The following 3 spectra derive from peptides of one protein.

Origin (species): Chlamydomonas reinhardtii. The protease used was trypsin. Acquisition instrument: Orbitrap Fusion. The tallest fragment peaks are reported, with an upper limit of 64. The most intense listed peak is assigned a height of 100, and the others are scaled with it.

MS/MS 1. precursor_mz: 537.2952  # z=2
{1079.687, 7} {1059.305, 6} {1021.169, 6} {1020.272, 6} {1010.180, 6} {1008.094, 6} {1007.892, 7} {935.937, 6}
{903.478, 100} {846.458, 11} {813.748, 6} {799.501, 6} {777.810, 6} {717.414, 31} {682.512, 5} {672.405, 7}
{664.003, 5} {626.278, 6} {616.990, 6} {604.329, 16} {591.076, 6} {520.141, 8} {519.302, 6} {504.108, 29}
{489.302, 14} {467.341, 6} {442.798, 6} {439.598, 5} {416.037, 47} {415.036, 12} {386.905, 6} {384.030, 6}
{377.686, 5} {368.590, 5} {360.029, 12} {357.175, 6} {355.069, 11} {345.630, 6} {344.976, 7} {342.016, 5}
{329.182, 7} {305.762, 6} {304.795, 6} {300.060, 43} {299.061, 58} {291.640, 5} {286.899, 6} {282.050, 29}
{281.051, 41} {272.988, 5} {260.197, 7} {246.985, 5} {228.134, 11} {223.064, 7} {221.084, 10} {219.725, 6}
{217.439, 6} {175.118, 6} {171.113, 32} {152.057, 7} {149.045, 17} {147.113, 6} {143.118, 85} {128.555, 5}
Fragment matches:
147.113	y_1
260.197	y_2
489.302	y_5
604.329	y_6
717.414	y_7
846.458	y_8
903.478	y_9
171.113	b_2
228.134	b_3
357.175	b_4
143.118	a_2
329.182	a_4
Best hit: AVGELDGTALK - 99%

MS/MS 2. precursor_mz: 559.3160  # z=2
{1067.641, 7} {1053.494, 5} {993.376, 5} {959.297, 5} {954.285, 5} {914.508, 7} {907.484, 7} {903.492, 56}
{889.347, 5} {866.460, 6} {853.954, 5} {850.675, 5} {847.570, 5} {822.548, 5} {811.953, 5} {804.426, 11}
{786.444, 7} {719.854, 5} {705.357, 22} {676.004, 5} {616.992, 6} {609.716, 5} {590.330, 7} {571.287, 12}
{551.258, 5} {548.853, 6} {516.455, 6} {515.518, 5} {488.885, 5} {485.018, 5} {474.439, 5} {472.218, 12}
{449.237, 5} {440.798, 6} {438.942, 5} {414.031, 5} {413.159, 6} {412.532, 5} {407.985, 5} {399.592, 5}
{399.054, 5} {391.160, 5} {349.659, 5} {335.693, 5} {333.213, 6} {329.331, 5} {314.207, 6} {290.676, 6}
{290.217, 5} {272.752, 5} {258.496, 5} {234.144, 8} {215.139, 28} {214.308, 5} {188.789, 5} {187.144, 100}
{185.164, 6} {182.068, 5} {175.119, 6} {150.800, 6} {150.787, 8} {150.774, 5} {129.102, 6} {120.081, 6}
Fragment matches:
234.144	y_2
333.213	y_3
590.330	y_5
705.357	y_6
804.426	y_7
903.492	y_8
215.139	b_2
314.207	b_3
129.102	y_1-H2O
187.144	a_2
472.218	int(VDWA)
Best hit: TIVVDWAVSK - 99%

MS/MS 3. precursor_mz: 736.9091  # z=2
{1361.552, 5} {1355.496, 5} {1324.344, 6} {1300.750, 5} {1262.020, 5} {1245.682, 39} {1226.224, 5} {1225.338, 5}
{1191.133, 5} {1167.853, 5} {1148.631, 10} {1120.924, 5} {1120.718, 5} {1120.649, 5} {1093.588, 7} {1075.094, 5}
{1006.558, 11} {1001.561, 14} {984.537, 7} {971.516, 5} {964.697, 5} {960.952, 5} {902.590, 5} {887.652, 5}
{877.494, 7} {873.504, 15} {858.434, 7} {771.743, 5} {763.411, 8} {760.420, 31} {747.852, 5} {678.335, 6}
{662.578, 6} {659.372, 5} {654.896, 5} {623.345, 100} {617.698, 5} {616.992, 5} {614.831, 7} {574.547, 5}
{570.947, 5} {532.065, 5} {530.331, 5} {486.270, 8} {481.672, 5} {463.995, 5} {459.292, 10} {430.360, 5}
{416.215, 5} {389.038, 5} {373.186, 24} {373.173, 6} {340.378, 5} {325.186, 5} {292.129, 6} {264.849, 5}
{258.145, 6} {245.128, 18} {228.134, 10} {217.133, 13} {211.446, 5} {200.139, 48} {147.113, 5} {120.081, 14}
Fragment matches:
147.113	y_1
459.292	y_4
530.331	y_5
659.372	y_6
760.420	y_7
873.504	y_8
1001.561	y_9
1148.631	y_10
1245.682	y_11
623.345	y_11²⁺
228.134	b_2
325.186	b_3
258.145	y_2-NH3
984.537	y_9-NH3
614.831	y_11-NH3²⁺
200.139	a_2
217.133	int(PF-CO)
245.128	int(PF)
373.173	int(TEAA)
373.186	int(PFQ)
486.270	int(LPFQ)
120.081	Imm-F
Best hit: NLPFQITEAALQK - 99%

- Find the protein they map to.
  RRM domain-containing protein (CHLRE_02g104650v5, A0A2K3E2H4).

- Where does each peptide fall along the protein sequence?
  AVGELDGTALK (71-81), NLPFQITEAALQK (314-326), TIVVDWAVSK (377-386).

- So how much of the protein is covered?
  In residues: 34 of 1185, or 3%.